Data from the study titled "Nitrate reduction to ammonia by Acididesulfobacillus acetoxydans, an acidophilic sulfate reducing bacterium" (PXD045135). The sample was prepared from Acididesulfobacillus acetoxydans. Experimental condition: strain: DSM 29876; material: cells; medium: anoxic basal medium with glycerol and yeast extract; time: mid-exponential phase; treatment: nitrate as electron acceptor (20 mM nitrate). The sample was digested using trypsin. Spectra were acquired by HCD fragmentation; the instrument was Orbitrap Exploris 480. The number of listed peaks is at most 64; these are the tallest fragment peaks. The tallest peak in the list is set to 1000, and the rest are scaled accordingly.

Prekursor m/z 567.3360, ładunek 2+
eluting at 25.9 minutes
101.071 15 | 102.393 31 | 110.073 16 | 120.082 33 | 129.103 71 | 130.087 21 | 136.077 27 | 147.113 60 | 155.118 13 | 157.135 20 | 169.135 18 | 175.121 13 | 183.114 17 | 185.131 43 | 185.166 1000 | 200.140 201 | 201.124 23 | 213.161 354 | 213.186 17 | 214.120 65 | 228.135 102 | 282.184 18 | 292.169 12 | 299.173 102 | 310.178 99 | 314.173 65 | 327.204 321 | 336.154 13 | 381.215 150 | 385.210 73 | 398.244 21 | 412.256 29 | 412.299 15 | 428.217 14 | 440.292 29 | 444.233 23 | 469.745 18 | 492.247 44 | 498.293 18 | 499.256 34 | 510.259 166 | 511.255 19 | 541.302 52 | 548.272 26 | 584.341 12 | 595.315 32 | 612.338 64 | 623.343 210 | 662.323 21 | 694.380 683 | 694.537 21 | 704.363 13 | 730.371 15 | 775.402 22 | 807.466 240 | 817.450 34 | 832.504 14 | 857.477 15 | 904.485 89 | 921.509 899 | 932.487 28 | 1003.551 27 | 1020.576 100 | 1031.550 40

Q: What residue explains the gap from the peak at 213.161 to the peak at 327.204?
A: The distance between the peaks is 114.043, which fits the residue mass of asparagine (N), 114.043.

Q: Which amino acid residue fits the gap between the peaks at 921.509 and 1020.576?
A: The gap amounts to 99.067; the matching residue is valine (V) at residue mass 99.068.

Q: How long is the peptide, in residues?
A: Residue count: 10.

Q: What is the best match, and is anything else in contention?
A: LVNIAIEAYK
Certainty: almost certain, 99%
Other contenders: n/a

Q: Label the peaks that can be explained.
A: 147.113 = y1, 310.178 = y2, 381.215 = y3, 510.259 = y4, 623.343 = y5, 694.380 = y6, 807.466 = y7, 921.509 = y8, 1020.576 = y9, 213.161 = b2, 327.204 = b3, 440.292 = b4, 129.103 = y1-H2O, 130.087 = y1-NH3, 292.169 = y2-H2O, 492.247 = y4-H2O, 904.485 = y8-NH3, 1003.551 = y9-NH3, 185.166 = a2, 157.135 = internal IA-CO, 185.131 = internal IA, 200.140 = internal NI-CO, 214.120 = internal VN, 228.135 = internal NI, 299.173 = internal NIA, 314.173 = internal AIE, 385.210 = internal AIEA, 398.244 = internal VNIA, 412.256 = internal NIAI, 136.077 = imm(Y)